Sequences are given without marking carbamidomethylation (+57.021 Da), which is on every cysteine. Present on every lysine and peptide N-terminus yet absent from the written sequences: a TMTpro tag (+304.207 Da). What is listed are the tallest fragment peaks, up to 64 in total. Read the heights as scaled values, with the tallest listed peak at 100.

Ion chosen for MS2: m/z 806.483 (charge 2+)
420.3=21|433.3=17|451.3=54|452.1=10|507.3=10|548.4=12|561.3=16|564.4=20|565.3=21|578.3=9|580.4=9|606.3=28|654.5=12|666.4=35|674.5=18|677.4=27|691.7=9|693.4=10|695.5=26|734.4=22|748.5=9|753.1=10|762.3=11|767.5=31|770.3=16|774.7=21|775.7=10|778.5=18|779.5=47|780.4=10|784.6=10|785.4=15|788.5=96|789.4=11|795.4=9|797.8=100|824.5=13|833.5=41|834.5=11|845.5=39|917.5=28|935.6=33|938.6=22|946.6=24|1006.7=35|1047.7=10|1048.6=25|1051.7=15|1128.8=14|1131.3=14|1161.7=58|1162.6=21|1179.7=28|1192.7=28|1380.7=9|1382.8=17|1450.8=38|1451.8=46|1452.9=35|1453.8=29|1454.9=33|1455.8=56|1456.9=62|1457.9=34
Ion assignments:
y1 +K	451.3
y2 +N	565.3
y3 +T	666.4
y4 +L	779.5
y6 +GV	935.6
y7 +A	1006.7
y9 +SV	1192.7
b1 +N(deam)	420.3
b2 +S	507.3
b3 +V	606.3
b4 +A	677.4
b5 +G	734.4
b6 +V	833.5
b7 +L	946.6
b8 +T	1047.7
b9 +N	1161.7
y1-H2O	433.3
a3	578.3
parent-H2O++	797.8
y1 M+1	452.1
y4 M+1	780.4
b6 M+1	834.5
b9 M+1	1162.6
Leading candidate: N(deam)SVAGVLTNK 0.99
Calculated mass: 1610.9489 Da | Cleavages seen: 9 of 9 | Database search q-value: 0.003 | Protein: Zinc finger C2HC domain-containing protein 1A (Zc2hc1a, A0A8I6AU51) | Measured neutral mass: 1610.951 Da | Order taken from the database: none

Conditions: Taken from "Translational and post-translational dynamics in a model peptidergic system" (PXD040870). The sample derives from Rattus norvegicus. Recorded for this sample: strain: Sprague Dawley; material: supraoptic nucleus (neuronal cell bodies); group: treatments mixed within TMT plex: control and 48 h water deprivation; fraction: 13. The protein sample was treated with trypsin for digestion. Instrument and fragmentation method: Orbitrap Fusion Lumos, CID. Low-resolution MS/MS; allow 0.5 m/z on fragment masses.